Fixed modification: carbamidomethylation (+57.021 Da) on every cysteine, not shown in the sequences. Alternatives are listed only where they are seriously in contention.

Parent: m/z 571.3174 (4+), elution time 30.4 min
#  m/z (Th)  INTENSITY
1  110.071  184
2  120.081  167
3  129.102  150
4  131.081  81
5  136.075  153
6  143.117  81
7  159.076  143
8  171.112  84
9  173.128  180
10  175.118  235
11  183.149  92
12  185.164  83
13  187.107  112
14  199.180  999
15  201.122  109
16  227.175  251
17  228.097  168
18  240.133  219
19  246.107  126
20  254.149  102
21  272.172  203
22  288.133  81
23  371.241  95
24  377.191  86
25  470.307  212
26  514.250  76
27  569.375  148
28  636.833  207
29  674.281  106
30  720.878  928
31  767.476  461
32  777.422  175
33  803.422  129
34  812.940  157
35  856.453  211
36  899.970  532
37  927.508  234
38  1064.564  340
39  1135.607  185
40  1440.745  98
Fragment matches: y1 +R 175.12 | y2 +P 272.17 | y3 +V 371.24 | y4 +V 470.31 | y5 +V 569.38 | y7 +PT 767.48 | y8 +C 927.51 | y9 +H 1064.56 | y10 +A 1135.61 | y11 2+ +H 636.83 | y13 +PA 1440.75 | y13 2+ 720.88 | y14 2+ +L 777.42 | y15 2+ +A 812.94 | y16 2+ +S 856.45 | y17 2+ +S 899.97 | b2 +LL 227.18 | a2 199.18 | int. GT-CO 131.08 | int. LG-CO 143.12 | int. GT 159.08 | int. LG 171.11 | int. TV-CO 173.13 | int. VS 187.11 | int. TV 201.12 | int. SSA-H2O 228.10 | int. SSA 246.11 | int. PAHA 377.19 | int. PAHAH 514.25 | int. PAHAHC 674.28 | imm H 110.07
Candidate: LLGTVSSALPAHAHCPTVVVPR
Confidence in the match: secure
PTMs: only the fixed ones
Formula: C101H168N30O28S
Calculated monoisotopic mass: 2281.2365 Da
Mass error: +1.7 ppm
Share of listed intensity explained: 86%
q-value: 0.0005
Neutral mass: 2281.240 Da
Order not fixed by the main ion series: G3-V5, P10-A11, P16-T17

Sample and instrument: Experimental condition: organism: Homo sapiens; material: ancient dental calculus; protein fraction: insoluble (GuHCl). Peptides were generated by digestion with trypsin.